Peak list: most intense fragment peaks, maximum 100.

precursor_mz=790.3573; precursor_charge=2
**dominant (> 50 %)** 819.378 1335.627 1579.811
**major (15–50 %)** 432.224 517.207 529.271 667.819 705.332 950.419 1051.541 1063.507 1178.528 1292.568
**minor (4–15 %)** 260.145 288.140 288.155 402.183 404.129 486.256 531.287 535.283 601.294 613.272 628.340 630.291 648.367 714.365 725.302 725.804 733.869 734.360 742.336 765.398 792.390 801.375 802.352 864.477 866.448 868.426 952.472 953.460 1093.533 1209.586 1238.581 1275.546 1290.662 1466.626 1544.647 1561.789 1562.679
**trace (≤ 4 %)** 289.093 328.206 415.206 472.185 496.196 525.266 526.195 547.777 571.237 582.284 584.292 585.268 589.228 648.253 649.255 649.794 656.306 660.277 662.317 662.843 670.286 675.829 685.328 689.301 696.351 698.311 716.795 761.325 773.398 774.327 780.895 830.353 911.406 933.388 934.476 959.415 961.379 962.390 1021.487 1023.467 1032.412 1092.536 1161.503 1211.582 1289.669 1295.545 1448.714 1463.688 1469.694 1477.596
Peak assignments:
432.224: y3 +QER
531.287: y4 +V
705.332: y5 +C[Propionamide]
819.378: y6 +N
950.419: y7 +M
1063.507: y8 +L
1178.528: y9 +D
1292.568: y10 +N
1466.626: y11 +C[Propionamide]
288.140: b2 +LC[Propionamide]
402.183: b3 +N
517.207: b4 +D
630.291: b5 +L
761.325: b6 +M
801.375: y6-H2O
802.352: y6-NH3
933.388: y7-NH3
1161.503: y9-NH3
1275.546: y10-NH3
725.302: y11-NH3^2
613.272: b5-NH3
1032.412: b8-NH3
260.145: a2
725.804: y11-NH3^2 iso1
Possible peptides:
  LC[Propionamide]NDLMNC[Propionamide]VQER (99%)
Elemental formula: C62H106N20O22S3; Intensity explained: 42%; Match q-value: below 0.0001; Protein: Protein kinase C and casein kinase substrate in neurons protein 1 (PACSIN1, Q9BY11); Position in protein: 38-49; Observed mass: 1578.700 Da

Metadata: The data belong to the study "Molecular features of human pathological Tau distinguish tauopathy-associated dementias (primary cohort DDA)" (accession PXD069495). Organism: Homo sapiens. Sample conditions: material: cerebral cortex; clinical group: Alzheimer disease; extract: sarkosyl-insoluble fraction. Digestion enzyme: trypsin. The peptides were measured on timsTOF Pro.